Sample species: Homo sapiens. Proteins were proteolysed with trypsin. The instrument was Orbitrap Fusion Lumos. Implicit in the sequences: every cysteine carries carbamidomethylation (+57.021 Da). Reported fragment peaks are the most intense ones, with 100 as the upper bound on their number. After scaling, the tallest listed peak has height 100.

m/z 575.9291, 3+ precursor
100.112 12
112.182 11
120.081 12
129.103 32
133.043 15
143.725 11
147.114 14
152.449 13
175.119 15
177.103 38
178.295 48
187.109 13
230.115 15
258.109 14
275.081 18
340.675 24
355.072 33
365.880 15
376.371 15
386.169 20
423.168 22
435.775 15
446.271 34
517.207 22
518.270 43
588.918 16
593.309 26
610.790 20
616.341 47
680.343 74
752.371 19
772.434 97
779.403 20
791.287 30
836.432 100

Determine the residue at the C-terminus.
Arginine, R.

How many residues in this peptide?
Peptide length = 15 residues.

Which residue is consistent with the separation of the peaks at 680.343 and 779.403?
A difference of 99.060 is observed; it matches valine (V), residue mass 99.068.

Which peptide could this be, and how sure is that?
QEQMCNVGVSM[Oxidation]GLTR - 99%

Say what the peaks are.
836.432: y8
772.434: y8-CH4SO
680.343: y6
616.341: y6-CH4SO
446.271: y4
791.287: b6
593.309: y5
340.675: y6++
517.207: b4
386.169: b3
779.403: y7
275.081: internal CN
175.119: y1
230.115: a2
133.043: Imm-C(cam)
258.109: b2
187.109: internal VS

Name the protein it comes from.
Guanine nucleotide-binding protein-like 3 (GNL3, Q9BVP2), residues 276 to 290.

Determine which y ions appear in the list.
y1, y4, y5, y6, y7 and y8.